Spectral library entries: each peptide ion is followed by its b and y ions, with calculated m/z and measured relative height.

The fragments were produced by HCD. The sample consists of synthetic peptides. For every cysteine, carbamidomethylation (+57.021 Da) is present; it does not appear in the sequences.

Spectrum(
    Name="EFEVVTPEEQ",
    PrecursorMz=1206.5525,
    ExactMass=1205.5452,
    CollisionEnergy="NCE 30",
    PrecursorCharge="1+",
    peakList=[
    (276.119, 170, "y2"),
    (277.118, 190, "b2"),
    (406.161, 420, "b3"),
    (502.214, 999, "y4"),
    (505.229, 170, "b4"),
    (603.262, 390, "y5"),
    (604.298, 60, "b5")
]
)

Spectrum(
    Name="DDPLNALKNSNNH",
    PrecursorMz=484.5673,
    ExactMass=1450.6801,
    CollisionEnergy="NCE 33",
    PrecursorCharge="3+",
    peakList=[
    (156.077, 999, "y1"),
    (231.061, 80, "b2"),
    (270.120, 20, "y2"),
    (357.170, 20, "y6^2"),
    (384.163, 10, "y3"),
    (413.712, 10, "y7^2"),
    (449.230, 30, "y8^2"),
    (471.195, 20, "y4"),
    (506.252, 100, "y9^2"),
    (562.794, 70, "y10^2"),
    (585.238, 60, "y5"),
    (611.320, 120, "y11^2"),
    (713.333, 30, "y6"),
    (826.417, 20, "y7"),
    (897.454, 10, "y8"),
    (1011.497, 10, "y9")
]
)

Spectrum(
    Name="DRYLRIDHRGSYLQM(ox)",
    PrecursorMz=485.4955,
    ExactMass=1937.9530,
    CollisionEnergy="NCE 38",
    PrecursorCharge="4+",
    peakList=[
    (166.053, 420, "y1"),
    (272.135, 30, "b2"),
    (352.696, 80, "b5^2"),
    (409.238, 160, "b6^2"),
    (428.230, 30, "b10^3"),
    (435.199, 20, "b3"),
    (457.241, 230, "b11^3"),
    (466.751, 789, "b7^2"),
    (502.261, 999, "y12^3"),
    (511.595, 509, "b12^3"),
    (535.281, 30, "b8^2"),
    (548.283, 30, "b4"),
    (549.290, 220, "b13^3"),
    (591.976, 80, "b14^3"),
    (685.358, 20, "b11^2"),
    (752.888, 30, "y12^2"),
    (766.889, 50, "b12^2"),
    (823.432, 20, "b13^2"),
    (932.495, 20, "b7")
]
)

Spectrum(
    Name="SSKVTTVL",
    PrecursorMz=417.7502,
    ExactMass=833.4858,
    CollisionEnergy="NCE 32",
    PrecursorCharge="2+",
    peakList=[
    (132.102, 999, "y1"),
    (175.071, 40, "b2"),
    (231.170, 110, "y2"),
    (303.166, 120, "b3"),
    (374.234, 30, "y7^2"),
    (402.235, 260, "b4"),
    (503.282, 120, "b5"),
    (604.330, 450, "b6"),
    (703.398, 70, "b7")
]
)

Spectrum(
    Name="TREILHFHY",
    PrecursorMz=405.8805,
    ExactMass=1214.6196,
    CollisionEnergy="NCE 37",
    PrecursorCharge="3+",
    peakList=[
    (182.081, 300, "y1"),
    (194.103, 50, "b3^2"),
    (258.156, 270, "b2"),
    (302.137, 110, "y4^2"),
    (319.140, 689, "y2"),
    (375.716, 120, "b6^2"),
    (387.199, 999, "b3"),
    (466.208, 170, "y3"),
    (500.283, 669, "b4"),
    (603.267, 90, "y4"),
    (613.367, 679, "b5"),
    (750.426, 300, "b6"),
    (897.494, 110, "b7")
]
)